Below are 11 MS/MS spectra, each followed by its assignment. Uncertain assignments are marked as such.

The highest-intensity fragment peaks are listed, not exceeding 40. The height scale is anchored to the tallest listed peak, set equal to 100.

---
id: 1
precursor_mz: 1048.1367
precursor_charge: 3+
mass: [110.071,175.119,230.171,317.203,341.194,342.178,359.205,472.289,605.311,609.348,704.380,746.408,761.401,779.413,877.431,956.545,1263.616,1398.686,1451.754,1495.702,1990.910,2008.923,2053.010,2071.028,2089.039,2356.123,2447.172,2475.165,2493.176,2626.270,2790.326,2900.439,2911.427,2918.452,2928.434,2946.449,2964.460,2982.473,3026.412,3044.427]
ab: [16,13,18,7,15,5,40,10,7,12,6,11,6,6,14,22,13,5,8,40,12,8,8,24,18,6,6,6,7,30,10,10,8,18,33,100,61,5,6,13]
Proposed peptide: [TMT6plex]-SGSGSVGNGSSRYS[Phospho]PSQNS[Phospho]PIHHIPSR selected as M+1 (prob. 0.30); or [TMT6plex]-SGSGSVGN[Deamidated]GS[Phospho]S[Phospho]RYSPSQNSPIHHIPSR (prob. 0.20); or [TMT6plex]-SGSGSVGNGS[Phospho]SRYSPSQNS[Phospho]PIHHIPSR selected as M+1 (prob. 0.10); or [TMT6plex]-SGSGSVGNGSS[Phospho]RYSPSQNS[Phospho]PIHHIPSR selected as M+1 (prob. 0.10)
Interpreted peaks (best match): y3 at 359.205 | y8 at 956.545 | whole tag at 230.171 | imm(H) at 110.071 | y3-18 at 341.194 | y1 at 175.119 | y5 at 609.348 | y6 at 746.408 | y4 at 472.289 | y13-98 at 1451.754 | b5 at 605.311 | b1 at 317.203 | b6 at 704.380 | b7 at 761.401 | y3-17 at 342.178

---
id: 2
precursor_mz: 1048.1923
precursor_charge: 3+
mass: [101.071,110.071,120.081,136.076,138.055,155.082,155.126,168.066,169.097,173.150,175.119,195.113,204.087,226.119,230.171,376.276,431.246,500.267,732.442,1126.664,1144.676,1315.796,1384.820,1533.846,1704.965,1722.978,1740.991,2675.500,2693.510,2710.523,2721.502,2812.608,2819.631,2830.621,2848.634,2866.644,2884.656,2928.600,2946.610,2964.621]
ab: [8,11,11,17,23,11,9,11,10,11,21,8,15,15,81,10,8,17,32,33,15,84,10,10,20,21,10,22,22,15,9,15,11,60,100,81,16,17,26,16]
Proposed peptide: [TMT6plex]-SNS[Phospho]ISK[TMT6plex]S[Phospho]PGPSS[Phospho]PK[TMT6plex]EPLLFSR (prob. 0.45); or [TMT6plex]-SNS[Phospho]ISK[TMT6plex]SPGPS[Phospho]S[Phospho]PK[TMT6plex]EPLLFSR (prob. 0.15); or [TMT6plex]-SNS[Phospho]IS[Phospho]K[TMT6plex]SPGPSS[Phospho]PK[TMT6plex]EPLLFSR (prob. 0.10); or [TMT6plex]-SNSIS[Phospho]K[TMT6plex]S[Phospho]PGPSS[Phospho]PK[TMT6plex]EPLLFSR (prob. 0.05)
These differ only in where the modification sits.
Interpreted peaks (best match): y9 at 1315.796 | whole tag at 230.171 | y6 at 732.442 | y1 at 175.119 | y14-98 at 1722.978 | b3-98 at 500.267 | imm(F) at 120.081 | y10-98 at 1384.820 | b2 at 431.246

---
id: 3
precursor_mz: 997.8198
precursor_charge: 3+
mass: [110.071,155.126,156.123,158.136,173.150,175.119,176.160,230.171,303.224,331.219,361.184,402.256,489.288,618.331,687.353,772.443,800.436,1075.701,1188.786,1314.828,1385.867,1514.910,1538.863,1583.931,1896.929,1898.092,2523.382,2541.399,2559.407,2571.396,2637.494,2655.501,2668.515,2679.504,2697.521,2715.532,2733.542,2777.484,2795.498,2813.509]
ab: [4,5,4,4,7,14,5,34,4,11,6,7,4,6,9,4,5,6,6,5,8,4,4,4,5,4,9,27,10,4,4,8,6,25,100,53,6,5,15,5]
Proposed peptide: [TMT6plex]-TASES[Phospho]IS[Phospho]NLSEAGS[Phospho]IK[TMT6plex]K[TMT6plex]GER (prob. 0.45); or [TMT6plex]-TASES[Phospho]ISNLS[Phospho]EAGS[Phospho]IK[TMT6plex]K[TMT6plex]GER (prob. 0.40); or [TMT6plex]-TASESIS[Phospho]NLS[Phospho]EAGS[Phospho]IK[TMT6plex]K[TMT6plex]GER (prob. 0.10)
These differ only in where the modification sits.
Taxon: Homo sapiens
Interpreted peaks (best match): whole tag at 230.171 | y1 at 175.119 | b1 at 331.219 | b5-98 at 687.353 | y9-98 at 1385.867 | b2 at 402.256 | y6 at 1188.786 | y5 at 1075.701 | b4 at 618.331 | y3 at 361.184 | y8-98 at 1314.828 | b6-98 at 800.436 | b3 at 489.288 | a1 at 303.224 | y10-98 at 1514.910

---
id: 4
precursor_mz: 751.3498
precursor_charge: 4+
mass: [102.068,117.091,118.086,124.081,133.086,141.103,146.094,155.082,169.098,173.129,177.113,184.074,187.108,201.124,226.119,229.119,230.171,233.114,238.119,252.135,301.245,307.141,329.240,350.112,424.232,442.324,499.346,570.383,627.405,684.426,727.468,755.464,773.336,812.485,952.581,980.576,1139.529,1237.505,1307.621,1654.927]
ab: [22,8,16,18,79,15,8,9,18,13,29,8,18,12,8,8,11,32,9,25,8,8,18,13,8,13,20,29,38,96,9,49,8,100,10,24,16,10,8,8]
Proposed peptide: [TMT6plex]-VLGAGGAGPAPAT[Phospho]PSRT[Phospho]PSLS[Phospho]PASSLDV (prob. 0.15); or [TMT6plex]-VLGAGGAGPAPAT[Phospho]PSRTPSLS[Phospho]PAS[Phospho]SLDV (prob. 0.05); or [TMT6plex]-VLGAGGAGPAPAT[Phospho]PSRTPSLS[Phospho]PASS[Phospho]LDV (prob. 0.05); or [TMT6plex]-VLGAGGAGPAPAT[Phospho]PSRTPS[Phospho]LS[Phospho]PASSLDV (prob. 0.05)
These differ only in where the modification sits.
Interpreted peaks (best match): b8 at 812.485 | b6 at 684.426 | b7 at 755.464 | b5 at 627.405 | y2 at 233.114 | b4 at 570.383 | b10 at 980.576 | b3 at 499.346 | int. PA at 169.098 | b1 at 329.240 | y1 at 118.086 | int. PA-28 at 141.103 | int. PAT[Phospho] at 350.112 | int. SL-28 at 173.129 | b2 at 442.324 | int. SL at 201.124 | whole tag at 230.171 | a10 at 952.581 | a7 at 727.468 | int. GP at 155.082 | int. LD at 229.119 | a1 at 301.245 | int. AGP at 226.119

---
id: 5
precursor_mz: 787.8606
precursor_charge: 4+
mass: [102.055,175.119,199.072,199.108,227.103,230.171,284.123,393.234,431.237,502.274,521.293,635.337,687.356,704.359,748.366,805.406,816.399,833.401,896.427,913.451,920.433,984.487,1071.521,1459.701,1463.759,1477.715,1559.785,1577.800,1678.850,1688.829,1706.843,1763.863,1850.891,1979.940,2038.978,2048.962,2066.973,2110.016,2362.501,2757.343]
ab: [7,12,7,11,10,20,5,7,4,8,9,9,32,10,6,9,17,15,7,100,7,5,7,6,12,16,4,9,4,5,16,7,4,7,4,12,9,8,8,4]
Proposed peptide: [TMT6plex]-YQNS[Phospho]ESGEK[TMT6plex]NEGSESAPEGQAQQR (prob. 0.80); or [TMT6plex]-YQNSES[Phospho]GEK[TMT6plex]NEGSESAPEGQAQQR (prob. 0.20)
These differ only in where the modification sits.
Taxon: Homo sapiens
Interpreted peaks (best match): y8 at 913.451 | y6 at 687.356 | whole tag at 230.171 | y7 at 816.399 | b11-98 at 1706.843 | b5-98 at 833.401 | b9-98 at 1463.759 | y1 at 175.119 | int. PE-28 at 199.108 | int. PE at 227.103 | b4-98 at 704.359 | b3 at 635.337 | b2 at 521.293 | b15-98 at 2066.973 | b10-98 at 1577.800 | y4 at 502.274 | b14-98 at 1979.940 | y10 at 1071.521 | b6-98 at 920.433 | y8-17 at 896.427 | b1 at 393.234 | b12-98 at 1763.863 | imm(E) at 102.055 | y9 at 984.487 | int. PEG at 284.123 | b13-98 at 1850.891 | y3 at 431.237

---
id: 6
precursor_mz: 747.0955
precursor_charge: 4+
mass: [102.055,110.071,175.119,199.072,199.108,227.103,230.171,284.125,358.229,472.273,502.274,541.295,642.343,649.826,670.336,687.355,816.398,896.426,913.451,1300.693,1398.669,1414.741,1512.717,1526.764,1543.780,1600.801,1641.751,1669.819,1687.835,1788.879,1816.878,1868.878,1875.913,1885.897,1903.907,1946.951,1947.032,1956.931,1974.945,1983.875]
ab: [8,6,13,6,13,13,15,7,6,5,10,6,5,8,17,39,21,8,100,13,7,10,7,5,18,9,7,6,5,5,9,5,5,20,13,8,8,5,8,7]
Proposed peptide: [TMT6plex]-QNS[Phospho]ESGEK[TMT6plex]NEGSESAPEGQAQQR (prob. 0.85); or [TMT6plex]-QNSES[Phospho]GEK[TMT6plex]NEGSESAPEGQAQQR (prob. 0.10)
These differ only in where the modification sits.
Chemical formula: C110[13C]8H192N35[15N]2O51P | Bonds covered: 10 of 22 | Taxon: Homo sapiens
Interpreted peaks (best match): y8 at 913.451 | y6 at 687.355 | y7 at 816.398 | b10-98 at 1543.780 | b4-98 at 670.336 | whole tag at 230.171 | int. PE-28 at 199.108 | b8-98 at 1300.693 | int. PE at 227.103 | y1 at 175.119 | b14-98 at 1903.907 | y4 at 502.274 | b9-98 at 1414.741 | b11-98 at 1600.801 | b13-98 at 1816.878 | imm(E) at 102.055 | y8-17 at 896.426 | b15-98 at 1974.945 | b14-18 at 1983.875 | b9 at 1512.717 | b8 at 1398.669 | int. PEG at 284.125 | b10 at 1641.751 | b1 at 358.229 | b3-98 at 541.295 | b12-98 at 1687.835 | b2 at 472.273

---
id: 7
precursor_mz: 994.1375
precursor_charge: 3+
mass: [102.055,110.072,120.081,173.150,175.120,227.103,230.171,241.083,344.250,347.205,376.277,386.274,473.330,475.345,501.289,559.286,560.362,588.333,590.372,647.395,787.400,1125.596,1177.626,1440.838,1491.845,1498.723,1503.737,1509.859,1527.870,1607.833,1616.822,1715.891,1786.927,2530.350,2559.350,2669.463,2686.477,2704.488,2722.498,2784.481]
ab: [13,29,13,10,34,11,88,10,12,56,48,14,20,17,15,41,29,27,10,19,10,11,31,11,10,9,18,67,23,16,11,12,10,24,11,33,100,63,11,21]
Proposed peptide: [TMT6plex]-RSDS[Phospho]QQAVK[TMT6plex]S[Phospho]PPLLES[Phospho]PDATR (prob. 0.65)
Interpreted peaks: whole tag at 230.171 | y3 at 347.205 | y5 at 559.286 | y1 at 175.120 | y11-98 at 1177.626 | b3 at 588.333 | b10-98 at 1607.833 | b1 at 386.274 | imm(E) at 102.055 | b9-98 at 1440.838

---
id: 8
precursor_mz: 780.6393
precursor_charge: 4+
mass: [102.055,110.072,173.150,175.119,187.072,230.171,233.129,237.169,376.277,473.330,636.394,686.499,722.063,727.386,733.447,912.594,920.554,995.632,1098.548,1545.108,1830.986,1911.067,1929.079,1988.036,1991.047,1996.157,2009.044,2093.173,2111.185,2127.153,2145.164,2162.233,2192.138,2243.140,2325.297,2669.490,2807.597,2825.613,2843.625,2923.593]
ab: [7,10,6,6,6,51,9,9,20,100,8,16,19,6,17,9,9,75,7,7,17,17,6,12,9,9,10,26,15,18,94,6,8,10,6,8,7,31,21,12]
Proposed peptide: [TMT6plex]-VK[TMT6plex]PET[Phospho]PPRQSHS[Phospho]GSIS[Phospho]PYPK[TMT6plex] (prob. 0.20); or [TMT6plex]-VK[TMT6plex]PET[Phospho]PPRQSHSGS[Phospho]IS[Phospho]PYPK[TMT6plex] (prob. 0.20); or [TMT6plex]-VK[TMT6plex]PET[Phospho]PPRQS[Phospho]HSGSIS[Phospho]PYPK[TMT6plex] (prob. 0.20); or [TMT6plex]-VK[TMT6plex]PETPPRQSHS[Phospho]GS[Phospho]IS[Phospho]PYPK[TMT6plex] (prob. 0.05)
These differ only in where the modification sits.
Interpreted peaks (best match): y2 at 473.330 | b5-98 at 995.632 | whole tag at 230.171 | y1 at 376.277 | y4 at 733.447 | b2 at 686.499 | b14-98 at 2009.044 | imm(H) at 110.072 | y2^2 at 237.169 | b4 at 912.594 | y3 at 636.394 | imm(E) at 102.055

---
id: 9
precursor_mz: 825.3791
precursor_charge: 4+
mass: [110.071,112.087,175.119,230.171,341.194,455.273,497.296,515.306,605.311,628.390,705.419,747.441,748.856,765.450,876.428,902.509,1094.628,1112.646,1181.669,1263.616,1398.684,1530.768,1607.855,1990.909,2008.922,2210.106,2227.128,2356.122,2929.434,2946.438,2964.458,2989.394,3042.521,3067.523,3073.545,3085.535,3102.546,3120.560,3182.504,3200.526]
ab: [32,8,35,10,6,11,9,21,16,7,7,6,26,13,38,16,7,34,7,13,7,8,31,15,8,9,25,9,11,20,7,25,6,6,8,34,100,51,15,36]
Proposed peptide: [TMT6plex]-SGSGSVGNGSSRYS[Phospho]PSQNS[Phospho]PIHHIPSRR selected as M+1 (prob. 0.45); or [TMT6plex]-SGSGSVGN[Deamidated]GS[Phospho]S[Phospho]RYSPSQNSPIHHIPSRR (prob. 0.20); or [TMT6plex]-SGSGSVGNGS[Phospho]SRYSPSQNS[Phospho]PIHHIPSRR selected as M+1 (prob. 0.10); or [TMT6plex]-SGSGSVGNGSS[Phospho]RYSPSQNS[Phospho]PIHHIPSRR selected as M+1 (prob. 0.10)
Taxon: Homo sapiens
Interpreted peaks (best match): y1 at 175.119 | y9 at 1112.646 | imm(H) at 110.071 | y14-98 at 1607.855 | y4 at 515.306 | y7 at 902.509 | b5 at 605.311 | y6 at 765.450 | whole tag at 230.171 | y4-18 at 497.296 | imm(R-17) at 112.087 | y5 at 628.390 | y10-98 at 1181.669 | y9-18 at 1094.628 | y6-18 at 747.441 | int. PSR at 341.194

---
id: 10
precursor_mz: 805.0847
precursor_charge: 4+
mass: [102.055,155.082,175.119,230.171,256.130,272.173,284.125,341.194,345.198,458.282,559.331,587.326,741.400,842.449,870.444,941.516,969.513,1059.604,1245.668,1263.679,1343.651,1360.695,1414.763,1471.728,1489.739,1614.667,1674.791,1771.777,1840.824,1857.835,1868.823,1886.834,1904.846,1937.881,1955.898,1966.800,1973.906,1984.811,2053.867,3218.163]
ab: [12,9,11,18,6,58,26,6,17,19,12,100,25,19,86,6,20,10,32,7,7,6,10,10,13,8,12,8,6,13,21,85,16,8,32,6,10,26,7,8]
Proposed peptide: [TMT6plex]-DLEPGEVPS[Phospho]DS[Phospho]DEDGEHK[TMT6plex]SHS[Phospho]PR (prob. 0.95)
Chemical formula: C118[13C]8H198N33[15N]2O57P3 | Bonds covered: 9 of 22 | Taxon: Homo sapiens
Interpreted peaks: b3 at 587.326 | b6 at 870.444 | y2 at 272.173 | y9-98 at 1245.668 | int. EPG at 284.125 | b5 at 741.400 | b7 at 969.513 | a6 at 842.449 | b2 at 458.282 | whole tag at 230.171 | b1 at 345.198 | y11-98 at 1489.739 | imm(E) at 102.055 | a3 at 559.331 | y1 at 175.119 | y7-98 at 1059.604 | int. PG at 155.082 | y13-98 at 1771.777 | y9 at 1343.651 | y3-98 at 341.194 | y10-98 at 1360.695 | a7 at 941.516

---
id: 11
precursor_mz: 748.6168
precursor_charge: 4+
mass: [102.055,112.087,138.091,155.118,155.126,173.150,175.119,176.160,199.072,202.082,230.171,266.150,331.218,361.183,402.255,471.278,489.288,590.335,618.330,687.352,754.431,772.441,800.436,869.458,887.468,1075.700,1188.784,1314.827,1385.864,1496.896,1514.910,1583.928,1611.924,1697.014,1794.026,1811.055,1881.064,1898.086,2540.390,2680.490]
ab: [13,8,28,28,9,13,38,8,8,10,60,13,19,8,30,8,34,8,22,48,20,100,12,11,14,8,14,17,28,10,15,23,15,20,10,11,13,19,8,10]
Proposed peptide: [TMT6plex]-TASES[Phospho]ISNLS[Phospho]EAGS[Phospho]IK[TMT6plex]K[TMT6plex]GER (prob. 0.75); or [TMT6plex]-TASESIS[Phospho]NLS[Phospho]EAGS[Phospho]IK[TMT6plex]K[TMT6plex]GER (prob. 0.15); or [TMT6plex]-TASES[Phospho]IS[Phospho]NLSEAGS[Phospho]IK[TMT6plex]K[TMT6plex]GER (prob. 0.05)
These differ only in where the modification sits.
Taxon: Homo sapiens
Interpreted peaks (best match): whole tag at 230.171 | b5-98 at 687.352 | y1 at 175.119 | b3 at 489.288 | b2 at 402.255 | y9-98 at 1385.864 | b4 at 618.330 | b1 at 331.218 | y8-98 at 1314.827 | y10-98 at 1514.910 | b7-98 at 887.468 | y6 at 1188.784 | imm(E) at 102.055 | b6-98 at 800.436 | int. SN at 202.082 | y5 at 1075.700 | y3 at 361.183 | b3-18 at 471.278 | imm(R-17) at 112.087 | a4 at 590.335

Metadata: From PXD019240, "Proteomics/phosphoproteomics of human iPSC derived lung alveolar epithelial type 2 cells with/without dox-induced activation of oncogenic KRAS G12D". Taxon: Homo sapiens. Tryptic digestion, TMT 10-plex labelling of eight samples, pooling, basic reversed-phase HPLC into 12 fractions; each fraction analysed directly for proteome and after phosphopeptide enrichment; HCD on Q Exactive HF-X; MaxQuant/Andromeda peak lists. Proteins were proteolysed with trypsin. The mass spectrometer was Q Exactive HF-X. Peaks come from MaxQuant's processed lists, in which most multiply charged fragments are given as 1+.